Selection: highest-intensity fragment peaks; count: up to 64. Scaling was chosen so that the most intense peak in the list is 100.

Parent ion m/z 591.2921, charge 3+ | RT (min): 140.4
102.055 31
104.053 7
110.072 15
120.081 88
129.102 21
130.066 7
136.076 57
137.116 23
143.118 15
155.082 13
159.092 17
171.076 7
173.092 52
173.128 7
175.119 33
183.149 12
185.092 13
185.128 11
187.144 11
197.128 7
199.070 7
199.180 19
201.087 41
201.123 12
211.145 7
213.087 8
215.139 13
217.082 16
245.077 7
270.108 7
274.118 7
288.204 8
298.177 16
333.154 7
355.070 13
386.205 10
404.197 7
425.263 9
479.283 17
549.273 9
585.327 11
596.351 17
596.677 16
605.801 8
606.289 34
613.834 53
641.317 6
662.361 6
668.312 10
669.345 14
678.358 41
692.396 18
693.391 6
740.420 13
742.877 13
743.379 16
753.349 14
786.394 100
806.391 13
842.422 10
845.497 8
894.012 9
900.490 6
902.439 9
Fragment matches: {"y1 +R": 175.119, "y7 2+": 479.283, "y9 2+ +PD": 585.327, "y10 2+ +G": 613.834, "y11 2+ +E": 678.358, "y12 2+ +E": 742.877, "y13 2+ +S": 786.394, "b2 +AE": 201.087, "y3-NH3": 386.205, "y11-H2O 2+": 669.345, "b3-H2O": 270.108, "a2": 173.092, "immonium E": 102.055, "immonium W": 159.092, "y12 2+ isotope": 743.379}
Candidate: AESEEGPDVLRWLDR
Confidence: 0.99
PTMs: none | Calculated mass: 1770.8537 Da | Explained intensity: 40% | Source protein: Protein transport protein Sec23B (SEC23B, Q15437)

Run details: The sample was sourced from Homo sapiens. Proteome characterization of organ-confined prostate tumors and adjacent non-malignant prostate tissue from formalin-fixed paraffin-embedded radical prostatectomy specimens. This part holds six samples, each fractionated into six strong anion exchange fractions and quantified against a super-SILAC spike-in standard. The sample: material: prostate tissue, FFPE radical prostatectomy; extract: whole cell protein extract, FASP digest; method: super-SILAC spike-in, SAX fractionation, Q Exactive. The sample was digested using trypsin. Ion dissociation was performed by HCD.